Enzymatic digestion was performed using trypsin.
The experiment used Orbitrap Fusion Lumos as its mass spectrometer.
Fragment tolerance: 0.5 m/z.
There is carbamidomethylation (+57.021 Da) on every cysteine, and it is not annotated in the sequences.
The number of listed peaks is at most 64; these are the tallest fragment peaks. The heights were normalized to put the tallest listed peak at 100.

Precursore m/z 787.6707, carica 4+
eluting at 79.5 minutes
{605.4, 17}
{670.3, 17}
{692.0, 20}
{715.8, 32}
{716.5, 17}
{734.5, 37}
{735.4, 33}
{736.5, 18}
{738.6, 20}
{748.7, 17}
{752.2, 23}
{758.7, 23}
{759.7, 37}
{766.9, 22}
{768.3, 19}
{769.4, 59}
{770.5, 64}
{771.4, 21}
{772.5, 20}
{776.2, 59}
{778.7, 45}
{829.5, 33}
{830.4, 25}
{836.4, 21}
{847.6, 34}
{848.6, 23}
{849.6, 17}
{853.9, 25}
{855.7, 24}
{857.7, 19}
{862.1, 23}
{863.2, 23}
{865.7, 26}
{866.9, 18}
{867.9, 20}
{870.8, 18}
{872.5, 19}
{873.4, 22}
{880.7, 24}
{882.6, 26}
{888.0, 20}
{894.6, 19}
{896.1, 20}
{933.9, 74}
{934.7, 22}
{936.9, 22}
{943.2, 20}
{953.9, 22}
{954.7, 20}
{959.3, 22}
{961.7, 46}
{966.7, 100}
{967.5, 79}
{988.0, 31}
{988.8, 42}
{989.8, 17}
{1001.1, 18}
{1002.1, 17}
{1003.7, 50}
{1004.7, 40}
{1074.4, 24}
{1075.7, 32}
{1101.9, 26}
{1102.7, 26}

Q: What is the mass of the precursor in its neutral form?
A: 3146.654 Da, found by subtracting 1.00728 from the m/z and multiplying the difference by 4.

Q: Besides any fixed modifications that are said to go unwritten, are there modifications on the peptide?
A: No modifications to list.

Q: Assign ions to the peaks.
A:
605.4 → y5
734.5 → y6
847.6 → y7
1003.7 → y9
880.7 → y17^2+
1001.1 → y19^2+
933.9 → y26^3+
966.7 → y27^3+
738.6 → b13^2+
988.0 → b18^2+
1101.9 → b21^2+
848.6 → y7 isotope
1004.7 → y9 isotope

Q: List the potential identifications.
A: {"LHVLEEELLALKSPSAEDVAGVLESYHAK": 0.99}

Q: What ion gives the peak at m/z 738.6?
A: The peak at m/z 738.6 is b13^2+: the first 13 residues (LHVLEEELLALKS), charge 2+.

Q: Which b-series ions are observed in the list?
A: b13, b18 and b21.

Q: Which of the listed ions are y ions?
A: y5, y6, y7, y9, y17, y19, y26 and y27.

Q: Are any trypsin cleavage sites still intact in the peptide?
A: n = 1; after K12.